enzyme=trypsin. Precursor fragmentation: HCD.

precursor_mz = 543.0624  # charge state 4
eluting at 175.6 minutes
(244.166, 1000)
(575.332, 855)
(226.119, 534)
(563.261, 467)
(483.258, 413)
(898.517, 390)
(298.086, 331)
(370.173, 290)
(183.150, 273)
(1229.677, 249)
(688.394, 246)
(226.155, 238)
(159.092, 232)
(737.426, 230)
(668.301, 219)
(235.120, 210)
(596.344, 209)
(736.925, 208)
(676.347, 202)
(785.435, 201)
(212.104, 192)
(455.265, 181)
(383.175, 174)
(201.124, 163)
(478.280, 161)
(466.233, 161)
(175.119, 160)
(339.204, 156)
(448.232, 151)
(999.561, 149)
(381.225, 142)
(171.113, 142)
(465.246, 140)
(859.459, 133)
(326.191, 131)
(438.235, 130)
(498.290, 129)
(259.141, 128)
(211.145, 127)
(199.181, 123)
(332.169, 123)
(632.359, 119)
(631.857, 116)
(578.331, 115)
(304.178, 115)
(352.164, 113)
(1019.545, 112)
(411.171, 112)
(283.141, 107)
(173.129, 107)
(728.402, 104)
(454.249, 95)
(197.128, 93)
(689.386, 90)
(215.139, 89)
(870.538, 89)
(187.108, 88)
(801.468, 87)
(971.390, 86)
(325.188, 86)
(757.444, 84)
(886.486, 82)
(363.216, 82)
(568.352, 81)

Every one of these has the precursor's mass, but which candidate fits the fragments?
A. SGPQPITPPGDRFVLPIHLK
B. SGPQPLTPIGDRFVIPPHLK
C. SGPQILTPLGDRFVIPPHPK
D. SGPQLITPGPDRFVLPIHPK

SGPQILTPLGDRFVIPPHPK, option C.

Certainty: very high
Fragment assignments:
244.166: y2+
381.225: y3+
478.280: y4+
575.332: y5+
631.857: y11++
688.394: y12++
736.925: y13++
370.173: b4+
483.258: b5+
596.344: b6+
226.155: y2-H2O+
363.216: y3-H2O+
728.402: y13-NH3++
352.164: b4-H2O+
465.246: b5-H2O+
466.233: b5-NH3+
578.331: b6-H2O+
886.486: b17-NH3++
455.265: a5+
283.141: int GPQ
339.204: int PQI
632.359: y11++ 13C
737.426: y13++ 13C